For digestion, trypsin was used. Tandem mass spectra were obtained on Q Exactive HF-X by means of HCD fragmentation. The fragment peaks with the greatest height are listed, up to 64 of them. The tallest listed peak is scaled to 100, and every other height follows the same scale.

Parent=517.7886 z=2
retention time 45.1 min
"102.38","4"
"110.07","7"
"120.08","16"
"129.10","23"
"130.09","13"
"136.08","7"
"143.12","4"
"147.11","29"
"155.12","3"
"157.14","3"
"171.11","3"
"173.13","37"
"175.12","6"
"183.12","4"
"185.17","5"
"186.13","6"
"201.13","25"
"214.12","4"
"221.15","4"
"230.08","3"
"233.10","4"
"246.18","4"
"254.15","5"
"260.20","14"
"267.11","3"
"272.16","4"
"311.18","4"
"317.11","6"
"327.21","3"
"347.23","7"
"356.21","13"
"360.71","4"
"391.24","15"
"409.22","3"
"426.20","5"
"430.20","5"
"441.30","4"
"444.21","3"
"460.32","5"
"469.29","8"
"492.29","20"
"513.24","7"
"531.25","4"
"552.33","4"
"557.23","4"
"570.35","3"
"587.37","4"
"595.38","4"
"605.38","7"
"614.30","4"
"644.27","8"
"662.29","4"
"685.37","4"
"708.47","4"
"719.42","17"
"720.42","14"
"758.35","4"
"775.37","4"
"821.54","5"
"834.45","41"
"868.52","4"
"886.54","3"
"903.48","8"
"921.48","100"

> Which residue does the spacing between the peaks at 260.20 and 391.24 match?
The match is methionine (M): gap 131.04, residue mass 131.04.

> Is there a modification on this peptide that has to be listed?
No, none.

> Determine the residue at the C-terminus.
Lysine, symbol K.

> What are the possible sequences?
ISDNLTMLK, firm

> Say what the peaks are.
147.11 [y1], 260.20 [y2], 391.24 [y3], 492.29 [y4], 605.38 [y5], 719.42 [y6], 834.45 [y7], 921.48 [y8], 201.13 [b2], 430.20 [b4], 775.37 [b7], 129.10 [y1-H2O], 130.09 [y1-NH3], 903.48 [y8-H2O], 183.12 [b2-H2O], 758.35 [b7-NH3], 173.13 [a2], 230.08 [int. DN], 233.10 [int. TM], 317.11 [int. SDN], 444.21 [int. DNLT]

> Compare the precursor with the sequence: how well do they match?
Theoretical m/z 517.7812; mass error +14.4 ppm.